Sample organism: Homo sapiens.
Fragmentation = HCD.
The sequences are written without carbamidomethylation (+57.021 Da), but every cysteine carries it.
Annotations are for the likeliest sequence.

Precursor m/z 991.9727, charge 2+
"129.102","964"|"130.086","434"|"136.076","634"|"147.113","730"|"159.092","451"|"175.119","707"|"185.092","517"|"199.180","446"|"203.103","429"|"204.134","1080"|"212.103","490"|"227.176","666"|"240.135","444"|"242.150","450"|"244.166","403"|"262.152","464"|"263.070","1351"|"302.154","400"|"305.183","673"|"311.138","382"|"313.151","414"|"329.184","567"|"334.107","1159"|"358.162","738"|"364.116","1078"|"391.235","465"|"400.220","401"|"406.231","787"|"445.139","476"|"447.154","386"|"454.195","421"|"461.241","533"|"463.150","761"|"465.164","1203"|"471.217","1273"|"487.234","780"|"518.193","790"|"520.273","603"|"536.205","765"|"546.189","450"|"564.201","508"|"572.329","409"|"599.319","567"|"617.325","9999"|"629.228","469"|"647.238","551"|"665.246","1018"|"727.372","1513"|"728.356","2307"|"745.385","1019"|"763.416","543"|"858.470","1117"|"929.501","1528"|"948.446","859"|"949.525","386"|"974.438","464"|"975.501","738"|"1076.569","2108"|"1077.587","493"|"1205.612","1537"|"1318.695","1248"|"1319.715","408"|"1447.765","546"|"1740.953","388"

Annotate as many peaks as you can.
y1-H2O+ = 129.10, y1-NH3+ = 130.09, y1+ = 147.11, b2-H2O+ = 185.09, b2+ = 203.10, y2+ = 204.13, internal-PN = 212.10, internal-IQ = 242.15, internal-M[Oxidation]D = 263.07, y3+ = 305.18, internal-PNT = 313.15, internal-M[Oxidation]DA = 334.11, internal-TM[Oxidation]D = 364.12, y4+ = 406.23, b4-H2O+ = 447.15, internal-LEFA = 461.24, internal-M[Oxidation]DAE = 463.15, b4+ = 465.16, internal-PNTTG = 471.22, b5-H2O+ = 518.19, y5+ = 520.27, b5+ = 536.21, y6-H2O+ = 599.32, y6+ = 617.33, b6-H2O+ = 647.24, b6+ = 665.25, y7-H2O+ = 727.37, y7-NH3+ = 728.36, y7+ = 745.39, y8+ = 858.47, y9+ = 929.50, y10+ = 1076.57, y11+ = 1205.61, y12+ = 1318.70

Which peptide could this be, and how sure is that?
TTM[Oxidation]DAELEFAIQPNTTGK
P(correct): 0.99

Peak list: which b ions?
b2, b4, b5 and b6.

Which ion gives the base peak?
mz=617.325; ion=y6+; description=the last 6 residues (PNTTGK), charge 1+

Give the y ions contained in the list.
y1, y2, y3, y4, y5, y6, y7, y8, y9, y10, y11 and y12.

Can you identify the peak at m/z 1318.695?
m/z 1318.695 represents y12+, namely the last 12 residues (LEFAIQPNTTGK), charge 1+.